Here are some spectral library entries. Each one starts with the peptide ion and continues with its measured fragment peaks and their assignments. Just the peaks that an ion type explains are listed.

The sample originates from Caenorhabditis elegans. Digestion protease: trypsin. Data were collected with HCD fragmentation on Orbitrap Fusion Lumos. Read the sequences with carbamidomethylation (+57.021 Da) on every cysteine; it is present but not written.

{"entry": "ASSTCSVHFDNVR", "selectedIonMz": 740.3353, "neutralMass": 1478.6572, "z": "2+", "mz_values": [388.2339, 503.2592, 650.3287, 661.3063, 661.8043, 787.3897, 973.5045, 1133.5253], "intensity_values": [699, 331, 583, 314, 358, 999, 732, 408], "annotation": ["y3", "y4", "y5", "y11²⁺", "y11²⁺ M+1", "y6", "y8", "y9"]}
Estimated confidence: secure, 99%

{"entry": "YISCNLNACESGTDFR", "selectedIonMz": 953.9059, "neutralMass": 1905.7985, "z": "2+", "mz_values": [136.0759, 175.1196, 248.0714, 249.1610, 275.0827, 277.1566, 322.1891, 346.1790, 362.1159, 364.1891, 475.2008, 538.2598, 595.2831, 682.3185, 793.3492, 811.3621, 971.3909, 1042.4302, 1138.4604, 1139.4410, 1156.4733, 1269.5583, 1366.5869, 1383.5981, 1543.6293, 1613.6307, 1630.6625], "intensity_values": [215, 96, 216, 532, 49, 164, 849, 53, 132, 51, 123, 54, 134, 385, 67, 239, 635, 634, 55, 130, 999, 327, 65, 304, 138, 99, 495], "annotation": ["Imm-Y", "y1", "int SC", "a2", "int CN", "b2", "y2", "b3-H2O", "int SCN", "b3", "int ISCN", "y4", "y5", "y6", "y7-H2O", "y7", "y8", "y9", "y10-H2O", "y10-NH3", "y10", "y11", "y12-NH3", "y12", "y13", "y14-NH3", "y14"]}
Estimated confidence: secure, 99%

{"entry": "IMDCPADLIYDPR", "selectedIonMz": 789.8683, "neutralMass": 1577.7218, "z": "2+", "mz_values": [136.0760, 175.1192, 217.1374, 245.1318, 272.1722, 276.0673, 360.1600, 663.3481, 776.4276, 962.5039, 1059.5482, 1334.6057], "intensity_values": [47, 88, 182, 67, 999, 38, 134, 38, 79, 59, 321, 64], "annotation": ["Imm-Y", "y1", "a2", "b2", "y2", "int DC", "b3", "y5", "y6", "y8", "y9", "y11"]}
Estimated confidence: secure, 99%

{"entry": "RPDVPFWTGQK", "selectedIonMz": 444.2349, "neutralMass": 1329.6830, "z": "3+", "mz_values": [120.0807, 129.1024, 130.0863, 147.1129, 159.0777, 159.0917, 217.1341, 245.1294, 257.1605, 258.1459, 275.1736, 301.6531, 315.1682, 332.1938, 369.1889, 432.2244, 433.2420, 440.2601, 468.2579, 619.3207, 684.3841, 712.3790, 766.3881, 863.4361], "intensity_values": [69, 121, 48, 117, 43, 256, 68, 60, 32, 57, 54, 37, 50, 161, 775, 47, 297, 64, 999, 282, 212, 275, 145, 58], "annotation": ["Imm-F", "y1-H2O", "y1-NH3", "y1", "int TG", "Imm-W", "int PF-CO", "int PF", "y2-H2O", "y2-NH3", "y2", "y5-NH3²⁺", "y3-NH3", "y3", "b3", "y7²⁺", "y4", "a4", "b4", "y5", "a6", "b6", "y6", "y7"]}
Estimated confidence: secure, 99%

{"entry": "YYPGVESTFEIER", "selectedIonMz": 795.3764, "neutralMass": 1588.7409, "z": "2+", "mz_values": [120.0816, 136.0761, 155.0819, 175.1197, 201.1248, 229.1184, 254.1514, 299.1414, 383.1946, 632.3193, 693.3607, 777.3754, 881.4407, 992.4680, 1010.4836, 1109.5598, 1166.5740, 1263.6268], "intensity_values": [112, 688, 375, 183, 120, 162, 158, 451, 174, 869, 134, 142, 751, 127, 999, 294, 715, 943], "annotation": ["Imm-F", "Imm-Y", "int PG", "y1", "int VE-CO", "int VE", "int PGV", "a2", "int PGVE", "y11²⁺", "y5", "y6-NH3", "y7", "y8-H2O", "y8", "y9", "y10", "y11"]}
Estimated confidence: secure, 99%

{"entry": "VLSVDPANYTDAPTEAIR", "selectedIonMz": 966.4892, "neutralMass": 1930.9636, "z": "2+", "mz_values": [136.0766, 159.1143, 175.1193, 185.1643, 187.1092, 213.1613, 282.1858, 300.1920, 302.1330, 381.2491, 686.3869, 709.8494, 757.4242, 872.4471, 973.5007, 1136.5613, 1250.6078, 1321.6309, 1418.6978, 1516.7069, 1533.7166], "intensity_values": [138, 75, 184, 169, 134, 146, 84, 170, 91, 100, 250, 114, 617, 153, 450, 199, 288, 171, 999, 99, 234], "annotation": ["Imm-Y", "int SV-CO", "y1", "a2", "int SV", "b2", "b3-H2O", "b3", "int SVD", "b4-H2O", "y6", "y13²⁺", "y7", "y8", "y9", "y10", "y11", "y12", "y13", "y14-NH3", "y14"]}
Estimated confidence: secure, 99%